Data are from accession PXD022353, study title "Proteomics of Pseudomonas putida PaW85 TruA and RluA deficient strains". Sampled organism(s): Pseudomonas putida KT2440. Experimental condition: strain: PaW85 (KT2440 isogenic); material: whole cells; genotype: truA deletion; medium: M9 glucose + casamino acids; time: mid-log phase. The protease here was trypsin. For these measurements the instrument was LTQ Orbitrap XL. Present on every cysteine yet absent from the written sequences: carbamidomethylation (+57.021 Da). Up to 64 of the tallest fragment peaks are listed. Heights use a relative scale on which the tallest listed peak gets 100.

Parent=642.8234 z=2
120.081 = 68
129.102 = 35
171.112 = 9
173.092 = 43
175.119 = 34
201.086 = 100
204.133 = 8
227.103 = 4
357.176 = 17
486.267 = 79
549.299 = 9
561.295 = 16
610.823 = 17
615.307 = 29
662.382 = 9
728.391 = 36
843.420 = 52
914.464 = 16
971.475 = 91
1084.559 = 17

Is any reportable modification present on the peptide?
No, none to report.

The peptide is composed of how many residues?
Number of residues: 12.

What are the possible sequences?
1. AELGADLEPVDR 99%

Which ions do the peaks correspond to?
171.112	internal LG
173.092	a2
175.119	y1
201.086	b2
227.103	internal EP
357.176	internal LGAD
486.267	y4
615.307	y5
728.391	y6
843.420	y7
971.475	y9
1084.559	y10

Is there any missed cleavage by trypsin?
Zero missed sites.

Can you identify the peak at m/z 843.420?
mz=843.420; ion=y7; description=the last 7 residues (DLEPVDR), charge 1+

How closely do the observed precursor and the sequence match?
The theoretical value, m/z 642.8251, yields a relative error of -2.7 ppm.

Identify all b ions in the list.
b2.